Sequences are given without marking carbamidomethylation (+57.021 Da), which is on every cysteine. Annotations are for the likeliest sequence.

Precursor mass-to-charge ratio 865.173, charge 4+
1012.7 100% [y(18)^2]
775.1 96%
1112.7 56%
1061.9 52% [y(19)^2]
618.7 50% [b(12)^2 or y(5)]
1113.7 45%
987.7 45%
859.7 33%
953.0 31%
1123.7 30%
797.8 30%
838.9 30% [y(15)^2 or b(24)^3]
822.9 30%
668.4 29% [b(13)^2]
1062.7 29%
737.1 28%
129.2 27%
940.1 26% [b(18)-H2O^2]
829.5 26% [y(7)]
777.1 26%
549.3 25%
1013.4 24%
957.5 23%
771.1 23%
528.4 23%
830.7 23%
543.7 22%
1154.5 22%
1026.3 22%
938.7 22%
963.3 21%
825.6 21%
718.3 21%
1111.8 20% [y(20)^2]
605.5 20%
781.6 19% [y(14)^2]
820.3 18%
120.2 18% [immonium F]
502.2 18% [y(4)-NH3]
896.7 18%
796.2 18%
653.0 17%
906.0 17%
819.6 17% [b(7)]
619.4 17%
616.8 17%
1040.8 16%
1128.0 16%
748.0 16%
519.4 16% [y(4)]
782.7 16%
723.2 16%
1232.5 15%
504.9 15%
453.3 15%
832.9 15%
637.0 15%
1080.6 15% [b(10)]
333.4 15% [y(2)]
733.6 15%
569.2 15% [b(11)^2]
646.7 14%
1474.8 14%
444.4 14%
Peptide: KLANYTQM[Oxidation]GGGVVVFSLDGKGPYDDPNVGEWK
Confidence in the match: good
Competing matches: n/a
Modified residues: oxidation on M8; Elemental formula: C155H233N39O49S; Matched intensity: 29%; Precursor neutral mass: 3456.663 Da; Order not shown by the fragments: K1-Q7, M8-G10, F15-D18, G19-D25, P26-V28, G29-E30, W31-K32

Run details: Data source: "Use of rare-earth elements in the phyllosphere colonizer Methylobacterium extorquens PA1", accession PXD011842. The sample derives from Methylorubrum extorquens PA1. The sample: strain: PA1; material: bacterial cells. Proteins were subjected to digestion with trypsin. Measured on Orbitrap Fusion (HCD). Fragment m/z values are accurate only to about 0.5.